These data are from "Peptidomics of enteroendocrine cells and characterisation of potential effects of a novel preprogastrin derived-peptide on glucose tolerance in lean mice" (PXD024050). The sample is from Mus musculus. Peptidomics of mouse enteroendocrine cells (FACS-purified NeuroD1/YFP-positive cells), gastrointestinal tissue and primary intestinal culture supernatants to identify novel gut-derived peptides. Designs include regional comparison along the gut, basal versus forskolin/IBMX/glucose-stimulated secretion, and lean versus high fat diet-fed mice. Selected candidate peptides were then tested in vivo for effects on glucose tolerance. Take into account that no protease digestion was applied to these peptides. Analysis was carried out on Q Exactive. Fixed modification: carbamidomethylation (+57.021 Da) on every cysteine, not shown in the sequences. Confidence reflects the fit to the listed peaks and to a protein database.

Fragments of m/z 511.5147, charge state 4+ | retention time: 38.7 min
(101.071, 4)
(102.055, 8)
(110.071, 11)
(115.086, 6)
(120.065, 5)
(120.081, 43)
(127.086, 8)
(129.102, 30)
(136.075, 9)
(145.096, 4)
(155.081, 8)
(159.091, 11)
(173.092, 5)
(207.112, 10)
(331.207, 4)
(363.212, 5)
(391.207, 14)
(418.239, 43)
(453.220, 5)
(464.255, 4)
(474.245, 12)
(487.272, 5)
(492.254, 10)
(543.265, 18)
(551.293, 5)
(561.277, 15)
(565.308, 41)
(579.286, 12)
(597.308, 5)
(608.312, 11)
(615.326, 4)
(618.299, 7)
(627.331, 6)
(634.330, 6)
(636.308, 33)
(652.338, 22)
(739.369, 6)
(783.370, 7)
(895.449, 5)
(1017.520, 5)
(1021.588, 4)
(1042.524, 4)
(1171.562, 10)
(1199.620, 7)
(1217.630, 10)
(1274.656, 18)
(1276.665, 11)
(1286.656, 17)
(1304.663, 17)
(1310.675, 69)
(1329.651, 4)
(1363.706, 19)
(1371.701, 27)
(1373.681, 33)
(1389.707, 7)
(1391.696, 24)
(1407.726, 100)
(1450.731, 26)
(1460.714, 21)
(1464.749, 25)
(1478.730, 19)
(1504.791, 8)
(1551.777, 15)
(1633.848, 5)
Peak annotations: y(3) (331.21), y(4) (418.24), y(5) (565.31), y(6) (652.34), y(7) (739.37), y(12)++ (627.33), y(13) (1310.68), y(14) (1407.73), y(15) (1464.75), y(16) (1551.78), b(3) (391.21), b(4) (492.25), b(5) (579.29), b(6) (636.31), b(10) (1017.52), b(12) (1217.63), b(13) (1304.66), b(14) (1391.70), b(15) (1478.73), y(6)-H2O (634.33), y(14)-H2O (1389.71), b(4)-H2O (474.25), b(5)-H2O (561.28), b(6)-H2O (618.30), b(12)-H2O (1199.62), b(13)-H2O (1286.66), b(14)-H2O (1373.68), b(15)-H2O (1460.71), a(3) (363.21), a(5) (551.29), a(6) (608.31), a(13) (1276.67), a(14) (1363.71), a(15) (1450.73), int(GP-CO) (127.09), int(GP) (155.08), imm. F (120.08)
Assignment: RSFTSGPGARISSSSFSRVG
Conf.: 0.99
Modifications: none
Formula: C86H139N29O29
Calculated monoisotopic mass: 2042.0293 Da
Taxon: Mus musculus